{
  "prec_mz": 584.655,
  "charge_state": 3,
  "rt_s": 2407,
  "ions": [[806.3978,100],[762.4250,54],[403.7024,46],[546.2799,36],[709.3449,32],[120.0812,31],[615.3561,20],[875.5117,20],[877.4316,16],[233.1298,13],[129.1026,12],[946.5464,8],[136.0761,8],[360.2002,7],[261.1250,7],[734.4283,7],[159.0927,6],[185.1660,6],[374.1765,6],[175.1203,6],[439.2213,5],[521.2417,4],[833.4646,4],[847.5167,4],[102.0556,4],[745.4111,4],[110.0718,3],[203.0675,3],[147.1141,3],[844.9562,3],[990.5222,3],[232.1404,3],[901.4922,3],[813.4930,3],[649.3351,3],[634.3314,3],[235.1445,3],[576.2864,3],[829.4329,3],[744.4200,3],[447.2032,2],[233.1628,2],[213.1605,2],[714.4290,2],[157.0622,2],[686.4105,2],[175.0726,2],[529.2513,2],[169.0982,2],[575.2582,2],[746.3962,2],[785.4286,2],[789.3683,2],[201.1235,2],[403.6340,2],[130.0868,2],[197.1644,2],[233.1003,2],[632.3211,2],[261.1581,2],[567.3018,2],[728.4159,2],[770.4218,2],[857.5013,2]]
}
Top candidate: KLEMLFIAPYWQGR (99%)
Molecular formula: C84H126N20O19S | Explained intensity: 83% | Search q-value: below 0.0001 | Protein match: Acetyltransferase, GNAT family (DVU_0257, Q72FF7) | Location: 75-88 | Residues the ladder does not order: K1-L5
Matched peaks:
y1	175.12
y2	232.14
y3	360.20
y4	546.28
y5	709.34
y6	806.40
y6++	403.70
y7	877.43
y7++	439.22
y8	990.52
b5	615.36
b6	762.43
b7	875.51
b8	946.55
y4-NH3	529.25
y6-NH3	789.37
b6-H2O	744.42
b7-H2O	857.50
a6	734.43
a7	847.52
AP internal	169.10
PY-CO internal	233.13
PY internal	261.13
LEM internal	374.18
PYW internal	447.20
EMLF internal	521.24
immonium E	102.06
immonium F	120.08
immonium Y	136.08
immonium W	159.09

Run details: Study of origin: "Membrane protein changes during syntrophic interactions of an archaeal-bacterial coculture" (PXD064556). The study's record names Nitratidesulfovibrio vulgaris str. Hildenborough and Methanococcus maripaludis S2. Recorded for this sample: material: whole cells; medium: CCMA medium, anaerobic, 37 °C; time: stationary phase. The protease used was trypsin. Tandem mass spectra were obtained on Orbitrap Exploris 480 by means of HCD fragmentation.